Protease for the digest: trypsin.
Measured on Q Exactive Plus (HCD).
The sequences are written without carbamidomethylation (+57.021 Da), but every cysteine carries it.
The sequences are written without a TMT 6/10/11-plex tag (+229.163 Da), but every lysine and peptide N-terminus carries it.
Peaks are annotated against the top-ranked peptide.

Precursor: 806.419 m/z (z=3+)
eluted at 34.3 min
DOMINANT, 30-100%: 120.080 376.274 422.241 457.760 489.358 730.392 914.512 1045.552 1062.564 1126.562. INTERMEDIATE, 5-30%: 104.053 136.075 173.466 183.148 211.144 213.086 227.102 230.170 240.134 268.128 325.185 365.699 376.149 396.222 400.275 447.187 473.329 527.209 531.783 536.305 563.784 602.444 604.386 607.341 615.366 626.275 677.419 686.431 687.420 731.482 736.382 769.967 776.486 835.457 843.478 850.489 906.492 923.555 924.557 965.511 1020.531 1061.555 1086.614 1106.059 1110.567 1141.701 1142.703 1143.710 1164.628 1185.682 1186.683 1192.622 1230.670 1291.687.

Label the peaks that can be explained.
y1 +K: 376.274
y2 +I: 489.358
y3 +D: 604.386
y7: 1126.562
y7++: 563.784
b2 +GI: 400.275
b4 +SQ: 615.366
b5 +D: 730.392
b6 +L: 843.478
b7 +A: 914.512
b8 +M: 1045.552
b9 +F: 1192.622
b10 +V: 1291.687
y4-CH4SO: 687.420
y5-CH4SO: 850.489
y6-CH4SO: 965.511
y7-CH4SO: 1062.564
y7-CH4SO++: 531.783
a9: 1164.628
PD internal: 213.086
PDY internal: 376.149
imm. M: 104.053
imm. F: 120.080
imm. Y: 136.075
tag ion: 230.170

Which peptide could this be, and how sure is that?
GISQDLAMFVPDYM[+15.9949]DIK [secure]

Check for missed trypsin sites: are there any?
No site was missed.